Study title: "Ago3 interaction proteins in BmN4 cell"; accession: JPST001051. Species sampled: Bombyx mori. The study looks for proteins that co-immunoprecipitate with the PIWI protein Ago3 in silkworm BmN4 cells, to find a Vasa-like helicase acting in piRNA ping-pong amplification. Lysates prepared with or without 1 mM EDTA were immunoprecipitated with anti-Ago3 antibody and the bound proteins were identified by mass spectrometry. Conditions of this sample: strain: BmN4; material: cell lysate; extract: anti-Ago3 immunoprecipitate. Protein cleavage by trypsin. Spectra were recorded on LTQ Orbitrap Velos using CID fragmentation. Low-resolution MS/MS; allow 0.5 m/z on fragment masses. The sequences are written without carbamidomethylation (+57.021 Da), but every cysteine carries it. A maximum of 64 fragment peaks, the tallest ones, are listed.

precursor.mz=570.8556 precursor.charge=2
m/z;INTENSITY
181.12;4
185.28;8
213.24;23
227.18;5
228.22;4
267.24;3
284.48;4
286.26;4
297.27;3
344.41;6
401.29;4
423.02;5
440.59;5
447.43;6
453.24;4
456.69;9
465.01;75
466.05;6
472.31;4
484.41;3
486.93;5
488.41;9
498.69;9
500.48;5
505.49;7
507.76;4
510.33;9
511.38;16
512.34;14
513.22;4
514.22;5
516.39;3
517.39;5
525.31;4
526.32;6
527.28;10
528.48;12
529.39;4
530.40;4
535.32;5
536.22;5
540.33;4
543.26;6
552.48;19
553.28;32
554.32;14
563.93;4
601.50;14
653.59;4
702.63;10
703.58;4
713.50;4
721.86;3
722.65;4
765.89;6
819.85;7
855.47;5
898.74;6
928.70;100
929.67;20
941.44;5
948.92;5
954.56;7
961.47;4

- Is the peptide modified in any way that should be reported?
  No modification to report.

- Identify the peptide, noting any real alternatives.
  {"VLPETISILR": 0.95}

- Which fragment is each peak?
  401.29 y3; 488.41 y4; 601.50 y5; 702.63 y6; 928.70 y8; 465.01 y8++; 213.24 b2; 540.33 b5; 653.59 b6; 185.28 a2; 703.58 y6 13C; 929.67 y8 13C

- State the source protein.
  Piwi-like protein Siwi (Siwi, A8D8P8), residues 125 to 134.

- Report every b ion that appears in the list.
  b2, b5 and b6.

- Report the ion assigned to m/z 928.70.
  The identity of the m/z 928.70 peak is y8: the last 8 residues (PETISILR), charge 1+.

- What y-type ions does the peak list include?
  y3, y4, y5, y6 and y8.